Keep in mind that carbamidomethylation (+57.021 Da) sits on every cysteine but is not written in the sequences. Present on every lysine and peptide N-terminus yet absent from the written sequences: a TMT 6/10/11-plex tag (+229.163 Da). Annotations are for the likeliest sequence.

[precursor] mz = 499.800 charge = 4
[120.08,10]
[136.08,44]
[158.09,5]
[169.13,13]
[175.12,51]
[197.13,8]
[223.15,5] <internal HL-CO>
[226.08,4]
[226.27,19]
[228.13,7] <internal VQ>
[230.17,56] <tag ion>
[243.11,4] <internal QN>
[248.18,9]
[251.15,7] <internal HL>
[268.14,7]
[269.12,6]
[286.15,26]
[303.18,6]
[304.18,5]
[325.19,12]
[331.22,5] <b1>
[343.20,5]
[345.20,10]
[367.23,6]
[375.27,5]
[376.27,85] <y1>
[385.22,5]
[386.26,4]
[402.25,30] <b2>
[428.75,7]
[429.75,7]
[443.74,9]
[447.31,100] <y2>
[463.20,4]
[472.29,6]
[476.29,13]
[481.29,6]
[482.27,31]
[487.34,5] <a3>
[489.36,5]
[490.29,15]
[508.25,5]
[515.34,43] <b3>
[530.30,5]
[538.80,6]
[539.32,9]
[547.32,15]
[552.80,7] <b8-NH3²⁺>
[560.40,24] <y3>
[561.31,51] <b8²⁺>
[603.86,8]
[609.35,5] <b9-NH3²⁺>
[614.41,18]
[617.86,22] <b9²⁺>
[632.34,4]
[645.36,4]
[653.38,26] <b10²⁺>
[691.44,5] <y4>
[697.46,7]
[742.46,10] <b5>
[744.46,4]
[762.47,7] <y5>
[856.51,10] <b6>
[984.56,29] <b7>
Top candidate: TAIVQNQHLAMLAK
Chance of being right: 0.99
Mods: only the fixed ones
Formula: C83[13C]8H156N22[15N]2O23S
Calculated mass: 1995.1705 Da
Matched intensity: 55%
Backbone bonds with an ion: 12 of 13
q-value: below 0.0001
Protein match: Ribonuclease 3 (DROSHA, Q9NRR4)
Organism: Homo sapiens
Precursor neutral mass: 1995.171 Da
Order taken from the database: V4-Q5

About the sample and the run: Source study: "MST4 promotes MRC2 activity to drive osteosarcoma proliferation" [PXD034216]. The material is from Homo sapiens. Sample details: strain: SaOS-2; material: osteosarcoma cells; tmt mix: MST4 overexpression and empty vector control, three replicates each. Protein digestion was performed with trypsin. Note that the data were acquired on Orbitrap Fusion with HCD fragmentation.